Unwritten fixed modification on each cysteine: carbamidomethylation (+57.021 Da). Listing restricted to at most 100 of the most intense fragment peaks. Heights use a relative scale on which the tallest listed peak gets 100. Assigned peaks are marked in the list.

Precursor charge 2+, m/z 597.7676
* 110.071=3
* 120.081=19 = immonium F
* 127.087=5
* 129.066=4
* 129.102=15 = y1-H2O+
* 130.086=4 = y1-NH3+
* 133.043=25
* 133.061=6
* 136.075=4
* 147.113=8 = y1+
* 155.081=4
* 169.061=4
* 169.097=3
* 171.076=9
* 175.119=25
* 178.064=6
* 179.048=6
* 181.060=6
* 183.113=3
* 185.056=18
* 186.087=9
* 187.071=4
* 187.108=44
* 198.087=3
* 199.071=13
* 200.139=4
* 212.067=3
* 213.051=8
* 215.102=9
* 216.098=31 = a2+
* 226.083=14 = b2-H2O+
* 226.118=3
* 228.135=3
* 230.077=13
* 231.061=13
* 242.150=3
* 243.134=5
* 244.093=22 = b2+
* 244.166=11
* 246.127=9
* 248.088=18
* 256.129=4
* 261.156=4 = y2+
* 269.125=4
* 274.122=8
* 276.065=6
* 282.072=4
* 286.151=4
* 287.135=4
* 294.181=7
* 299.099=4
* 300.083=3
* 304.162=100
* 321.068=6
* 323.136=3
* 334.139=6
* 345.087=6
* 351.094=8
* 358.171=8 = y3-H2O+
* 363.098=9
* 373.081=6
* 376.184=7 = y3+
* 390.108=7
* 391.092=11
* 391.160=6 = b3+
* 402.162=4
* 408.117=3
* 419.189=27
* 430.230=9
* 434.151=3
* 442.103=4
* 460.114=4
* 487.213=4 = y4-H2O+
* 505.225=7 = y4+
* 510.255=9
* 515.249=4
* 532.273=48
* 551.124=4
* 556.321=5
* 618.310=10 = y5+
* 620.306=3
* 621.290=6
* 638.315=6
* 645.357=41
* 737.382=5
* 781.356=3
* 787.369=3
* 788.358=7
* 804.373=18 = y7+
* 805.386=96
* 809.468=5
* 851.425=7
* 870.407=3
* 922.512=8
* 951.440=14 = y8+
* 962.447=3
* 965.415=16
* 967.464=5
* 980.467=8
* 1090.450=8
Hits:
1. NEFGELES[Formyl]NK, probability 0.75
2. anything else, probability 0.25

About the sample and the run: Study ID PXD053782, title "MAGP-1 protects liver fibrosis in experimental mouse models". Sample: Mus musculus. Liver decellularized with NaCl then SDS and acetone wash; reduced, alkylated, PNGase F deglycosylated, digested with Lys-C and trypsin, C18 desalted; nanoLC on C18 column, Orbitrap Eclipse with FAIMS, label-free DDA with HCD. Conditions of this sample: material: liver extracellular matrix scaffold; genotype: wild type (Mfap2+/+ littermate); treatment: carbon tetrachloride (CCl4) injection; time: 8 weeks of CCl4; extract: decellularized insoluble matrix, in-solution digest. The protease here was trypsin. The fragments were produced by HCD.